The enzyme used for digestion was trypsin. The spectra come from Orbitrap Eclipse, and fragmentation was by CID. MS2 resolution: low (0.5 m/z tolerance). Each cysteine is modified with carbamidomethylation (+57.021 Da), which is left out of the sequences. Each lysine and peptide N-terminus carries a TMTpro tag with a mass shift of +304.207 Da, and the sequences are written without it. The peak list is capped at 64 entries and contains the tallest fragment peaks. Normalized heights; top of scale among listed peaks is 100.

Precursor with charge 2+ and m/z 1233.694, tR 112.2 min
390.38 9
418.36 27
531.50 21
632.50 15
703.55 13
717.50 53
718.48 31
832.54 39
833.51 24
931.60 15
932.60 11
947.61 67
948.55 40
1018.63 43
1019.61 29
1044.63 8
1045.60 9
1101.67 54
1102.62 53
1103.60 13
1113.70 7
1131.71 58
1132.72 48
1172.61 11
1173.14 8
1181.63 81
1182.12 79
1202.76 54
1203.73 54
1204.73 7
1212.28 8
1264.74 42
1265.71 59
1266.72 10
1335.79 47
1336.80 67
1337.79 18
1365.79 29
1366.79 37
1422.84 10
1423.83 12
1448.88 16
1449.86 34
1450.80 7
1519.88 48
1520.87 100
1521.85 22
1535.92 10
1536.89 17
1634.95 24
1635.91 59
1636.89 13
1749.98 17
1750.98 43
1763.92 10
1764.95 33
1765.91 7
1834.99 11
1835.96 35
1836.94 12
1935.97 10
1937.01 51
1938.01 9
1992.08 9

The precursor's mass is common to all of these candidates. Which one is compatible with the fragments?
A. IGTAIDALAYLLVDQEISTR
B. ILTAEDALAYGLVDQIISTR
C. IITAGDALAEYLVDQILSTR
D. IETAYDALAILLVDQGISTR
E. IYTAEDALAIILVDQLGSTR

B: ILTAEDALAYGLVDQIISTR.

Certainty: high
Annotated peaks: 390.38 a1, 418.36 b1, 531.50 b2, 632.50 b3, 703.55 b4, 717.50 y6, 718.48 y6 13C, 832.54 y7 or b5, 931.60 y8, 932.60 y8 13C, 947.61 b6, 948.55 b6 13C, 1018.63 b7, 1019.61 b7 13C, 1044.63 y9, 1101.67 y10, 1113.70 b8-H2O, 1131.71 b8, 1132.72 b8 13C, 1202.76 b9, 1264.74 y11, 1335.79 y12, 1365.79 b10, 1422.84 b11, 1448.88 y13, 1519.88 y14, 1535.92 b12, 1634.95 y15 or b13, 1749.98 b14, 1763.92 y16, 1834.99 y17, 1935.97 y18